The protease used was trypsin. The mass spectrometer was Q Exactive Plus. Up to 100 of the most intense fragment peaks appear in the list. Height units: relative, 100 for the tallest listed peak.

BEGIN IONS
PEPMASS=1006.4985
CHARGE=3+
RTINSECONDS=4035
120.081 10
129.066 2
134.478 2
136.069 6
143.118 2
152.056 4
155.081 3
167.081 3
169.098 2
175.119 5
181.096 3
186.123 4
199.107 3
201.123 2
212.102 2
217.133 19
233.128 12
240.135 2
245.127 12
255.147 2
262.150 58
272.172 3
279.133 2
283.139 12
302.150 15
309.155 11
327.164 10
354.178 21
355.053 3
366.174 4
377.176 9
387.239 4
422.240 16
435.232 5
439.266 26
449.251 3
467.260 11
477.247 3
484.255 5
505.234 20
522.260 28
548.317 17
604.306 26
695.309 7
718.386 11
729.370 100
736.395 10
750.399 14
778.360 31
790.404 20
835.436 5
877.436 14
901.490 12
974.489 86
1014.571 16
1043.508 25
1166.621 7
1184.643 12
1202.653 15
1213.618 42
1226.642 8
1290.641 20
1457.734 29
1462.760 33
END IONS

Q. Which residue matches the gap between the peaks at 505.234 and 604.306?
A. A residue mass of 99.068, that of valine (V), matches the observed gap of 99.072.

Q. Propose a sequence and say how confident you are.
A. {"AGGPAIPSHLLSTPYPFGLS[Phospho]PSSVVQDSR": "almost certain"}

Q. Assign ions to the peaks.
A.
Imm-F: 120.081
b2: 129.066
internal GP: 155.081
internal PA: 169.098
y1: 175.119
internal TP-H2O: 181.096
internal TP: 199.107
internal LS: 201.123
internal GGP: 212.102
y2-NH3: 245.127
a4: 255.147
y2: 262.150
b4: 283.139
internal PFG: 302.150
b5: 354.178
y3: 377.176
internal IPSH: 435.232
a6: 439.266
b6-H2O: 449.251
b6: 467.260
y4: 505.234
y10-H3PO4(2+): 522.260
internal PSHLL: 548.317
y5: 604.306
y14-H3PO4(2+): 729.370
y14(2+): 778.360
y7: 790.404
y8: 877.436
b10: 901.490
y9: 974.489
b11: 1014.571
y10-H3PO4: 1043.508
b13-H2O: 1184.643
b13: 1202.653
y12-H3PO4: 1213.618
y14-H3PO4: 1457.734
b15: 1462.760

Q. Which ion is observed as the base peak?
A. m/z 729.370, ion y14-H3PO4(2+), the last 14 residues (PFGLSPSSVVQDSR), charge 2+ after loss of phosphoric acid.